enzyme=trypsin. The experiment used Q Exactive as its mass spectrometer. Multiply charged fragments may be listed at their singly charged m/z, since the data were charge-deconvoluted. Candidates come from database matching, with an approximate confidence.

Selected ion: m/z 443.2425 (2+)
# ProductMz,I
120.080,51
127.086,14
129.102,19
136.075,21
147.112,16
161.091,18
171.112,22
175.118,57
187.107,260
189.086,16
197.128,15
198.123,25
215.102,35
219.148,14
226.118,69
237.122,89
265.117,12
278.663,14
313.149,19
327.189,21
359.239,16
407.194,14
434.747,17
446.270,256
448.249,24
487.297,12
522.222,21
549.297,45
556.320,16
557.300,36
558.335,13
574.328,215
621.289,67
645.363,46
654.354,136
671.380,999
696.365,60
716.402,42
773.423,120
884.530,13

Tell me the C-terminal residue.
Residue: arginine (R).

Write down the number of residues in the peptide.
Length: 8 residues.

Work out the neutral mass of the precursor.
With 1.00728 as the proton mass, (m/z − 1.00728) × 2 = 884.470 Da.

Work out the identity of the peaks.
175.118 (y1 +R), 359.239 (y3 +AL), 446.270 (y4 +S), 574.328 (y5 +Q), 671.380 (y6 +P), 215.102 (b2 +DV), 556.320 (y5-H2O), 557.300 (y5-NH3), 278.663 (y5-H2O 2+), 654.354 (y6-NH3), 327.189 (y6-H2O 2+), 187.107 (a2), 197.128 (int VP), 198.123 (int PQ-CO), 226.118 (int PQ), 313.149 (int PQS)

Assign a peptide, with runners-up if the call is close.
DVPQSALR
Confidence: 0.99
Competing matches: none found